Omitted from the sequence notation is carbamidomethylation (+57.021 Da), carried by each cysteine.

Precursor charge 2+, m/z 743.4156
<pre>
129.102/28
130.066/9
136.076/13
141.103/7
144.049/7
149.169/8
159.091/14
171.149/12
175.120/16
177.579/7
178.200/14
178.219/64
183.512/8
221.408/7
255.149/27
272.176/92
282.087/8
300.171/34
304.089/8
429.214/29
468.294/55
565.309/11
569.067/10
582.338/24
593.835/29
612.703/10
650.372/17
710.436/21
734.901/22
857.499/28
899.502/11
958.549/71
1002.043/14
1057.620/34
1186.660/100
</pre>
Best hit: WIEVTFKNPPVR (99%)
Calculated monoisotopic mass: 1484.8140 Da; Precursor error: +1.8 ppm; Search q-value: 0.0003; Termini: one end was not made by the enzyme
Peaks accounted for: [(159.091, "imm. W"), (175.120, "y1"), (272.176, "a2"), (300.171, "b2"), (429.214, "b3"), (468.294, "y4"), (565.309, "y5-NH3"), (582.338, "y5"), (593.835, "y10 2+"), (650.372, "y11 2+"), (710.436, "y6"), (734.901, "parent-NH3 2+"), (857.499, "y7"), (958.549, "y8"), (1057.620, "y9"), (1186.660, "y10")]

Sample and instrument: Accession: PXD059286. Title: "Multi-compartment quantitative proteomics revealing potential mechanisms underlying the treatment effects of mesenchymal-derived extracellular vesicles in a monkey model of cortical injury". The sample material stems from Macaca mulatta. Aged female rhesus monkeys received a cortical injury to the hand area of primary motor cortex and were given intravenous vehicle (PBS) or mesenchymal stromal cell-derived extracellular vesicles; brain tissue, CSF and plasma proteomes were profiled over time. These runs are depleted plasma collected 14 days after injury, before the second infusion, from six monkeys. Digestion enzyme: trypsin. MS/MS on Orbitrap Fusion Lumos, fragmentation by HCD.